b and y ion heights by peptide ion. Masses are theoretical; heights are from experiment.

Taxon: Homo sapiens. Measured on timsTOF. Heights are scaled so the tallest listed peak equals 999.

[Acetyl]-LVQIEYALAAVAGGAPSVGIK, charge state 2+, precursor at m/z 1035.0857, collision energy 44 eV
mz=317.22 int=440 y3
mz=383.23 int=233 b3
mz=496.31 int=467 b4
mz=600.37 int=271 y6
mz=625.36 int=228 b5
mz=728.43 int=261 y8
mz=785.45 int=293 y9
mz=788.42 int=440 b6
mz=856.49 int=999 y10
mz=859.46 int=727 b7
mz=955.56 int=478 y11
mz=972.54 int=233 b8
mz=1026.59 int=233 y12
mz=1043.58 int=315 b9
mz=1097.63 int=239 y13
mz=1114.61 int=500 b10
mz=1213.68 int=168 b11
mz=1281.75 int=239 y15

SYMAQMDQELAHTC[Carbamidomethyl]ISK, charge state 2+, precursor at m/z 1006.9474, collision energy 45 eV
mz=382.14 int=628 b3
mz=453.18 int=545 b4
mz=507.26 int=507 y4
mz=608.31 int=363 y5
mz=745.37 int=477 y6
mz=816.40 int=855 y7
mz=929.49 int=325 y8
mz=1084.41 int=235 b9
mz=1301.62 int=999 y11
mz=1405.59 int=454 b12
mz=1560.71 int=265 y13

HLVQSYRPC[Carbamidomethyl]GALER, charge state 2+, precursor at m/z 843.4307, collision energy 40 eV
mz=350.22 int=531 b3
mz=478.28 int=691 b4
mz=802.39 int=999 y7
mz=884.47 int=542 b7
mz=1511.74 int=733 b13

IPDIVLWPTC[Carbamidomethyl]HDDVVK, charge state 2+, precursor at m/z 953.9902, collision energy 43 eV
mz=246.18 int=403 y2
mz=326.17 int=358 b3
mz=345.25 int=231 y3
mz=439.26 int=362 b4
mz=460.28 int=302 y4
mz=538.32 int=999 b5
mz=651.41 int=992 b6
mz=712.36 int=108 y6
mz=837.49 int=116 b7
mz=872.39 int=119 y7
mz=1070.49 int=403 y9
mz=1195.62 int=101 b10
mz=1256.57 int=130 y10
mz=1369.66 int=388 y11
mz=1468.73 int=183 y12
mz=1661.80 int=216 b14
mz=1696.84 int=116 y14

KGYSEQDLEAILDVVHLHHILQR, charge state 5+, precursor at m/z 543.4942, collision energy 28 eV
mz=404.68 int=809 b7++
mz=416.26 int=761 y3
mz=527.31 int=626 y8++
mz=529.35 int=611 y4
mz=565.26 int=634 b5
mz=576.84 int=880 y9++
mz=626.38 int=428 y10++
mz=666.40 int=563 y5
mz=683.89 int=999 y11++
mz=693.32 int=531 b6
mz=740.43 int=611 y12++
mz=796.97 int=729 y13++
mz=803.46 int=380 y6
mz=808.35 int=785 b7
mz=832.49 int=824 y14++
mz=1251.74 int=491 y10

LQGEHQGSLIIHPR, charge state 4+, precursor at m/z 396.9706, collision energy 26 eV
mz=272.17 int=744 y2
mz=374.75 int=648 y6++
mz=409.23 int=760 y3
mz=418.26 int=312 y7++
mz=522.31 int=999 y4
mz=532.28 int=216 b10++
mz=565.27 int=143 b5
mz=635.40 int=598 y5
mz=748.48 int=382 y6
mz=835.51 int=127 y7
mz=837.38 int=301 b8
mz=892.54 int=228 y8
mz=950.47 int=116 b9
mz=1020.59 int=239 y9
mz=1063.55 int=432 b10

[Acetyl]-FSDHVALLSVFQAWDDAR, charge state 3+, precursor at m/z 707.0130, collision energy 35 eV
mz=463.24 int=534 b8++
mz=476.21 int=999 y4
mz=504.73 int=695 y8++
mz=506.76 int=440 b9++
mz=556.29 int=534 b10++
mz=628.27 int=856 b5
mz=654.32 int=744 y11++
mz=662.29 int=372 y5
mz=699.31 int=453 b6
mz=733.33 int=521 y6
mz=812.39 int=589 b7
mz=861.38 int=323 y7
mz=925.48 int=285 b8
mz=1008.45 int=534 y8
mz=1012.51 int=546 b9
mz=1111.58 int=434 b10
mz=1194.55 int=223 y10